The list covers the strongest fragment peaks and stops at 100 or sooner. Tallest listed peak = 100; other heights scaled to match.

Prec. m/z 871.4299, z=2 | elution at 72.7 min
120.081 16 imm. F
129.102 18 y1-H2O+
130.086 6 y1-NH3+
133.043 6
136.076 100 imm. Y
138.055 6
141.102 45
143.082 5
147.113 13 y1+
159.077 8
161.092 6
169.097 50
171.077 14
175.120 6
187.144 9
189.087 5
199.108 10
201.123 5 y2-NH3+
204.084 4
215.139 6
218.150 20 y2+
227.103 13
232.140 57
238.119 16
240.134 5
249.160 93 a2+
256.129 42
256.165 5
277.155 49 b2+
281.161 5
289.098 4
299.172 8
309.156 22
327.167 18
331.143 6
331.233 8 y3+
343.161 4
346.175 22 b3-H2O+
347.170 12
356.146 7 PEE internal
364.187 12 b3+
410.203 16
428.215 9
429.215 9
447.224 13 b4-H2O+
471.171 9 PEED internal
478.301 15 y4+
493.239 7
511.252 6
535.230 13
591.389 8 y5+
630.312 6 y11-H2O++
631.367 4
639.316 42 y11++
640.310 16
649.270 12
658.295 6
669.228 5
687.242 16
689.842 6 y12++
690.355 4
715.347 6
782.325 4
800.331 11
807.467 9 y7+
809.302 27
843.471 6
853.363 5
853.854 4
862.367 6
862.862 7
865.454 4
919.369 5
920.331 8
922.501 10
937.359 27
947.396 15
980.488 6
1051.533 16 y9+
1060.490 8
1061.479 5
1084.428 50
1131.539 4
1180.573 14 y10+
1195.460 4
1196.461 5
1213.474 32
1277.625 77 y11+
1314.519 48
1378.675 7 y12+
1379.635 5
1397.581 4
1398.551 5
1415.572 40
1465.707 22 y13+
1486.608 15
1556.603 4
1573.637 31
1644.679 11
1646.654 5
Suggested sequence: YLSTPEEDTDIFIAK
How sure: firm, 99%
PTMs: none | Monoisotopic mass: 1740.8458 Da | Explained intensity: 39% | Cleavages seen: 11 of 14 | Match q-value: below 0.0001 | Protein: Apolipoprotein Ba (apoba, A0A8C4DSJ0) | Residues: 4017-4031 | Taxon: Dicentrarchus labrax | Precursor neutral mass: 1740.845 Da | Residues whose order the peaks leave open: Y1-L2, E7-D8, T9-D10

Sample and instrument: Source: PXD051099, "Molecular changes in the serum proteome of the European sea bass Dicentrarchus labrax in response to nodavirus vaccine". The sample material stems from Dicentrarchus labrax. The study characterises the serum proteome of European sea bass by shotgun proteomics and compares serum from fish vaccinated against red-spotted grouper nervous necrosis nodavirus (RGNNV) with serum from unvaccinated fish. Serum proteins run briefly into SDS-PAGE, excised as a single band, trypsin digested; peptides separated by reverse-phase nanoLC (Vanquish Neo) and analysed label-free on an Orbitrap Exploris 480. Sample conditions: material: blood serum. Digest: trypsin. Instrument | Orbitrap Exploris 480.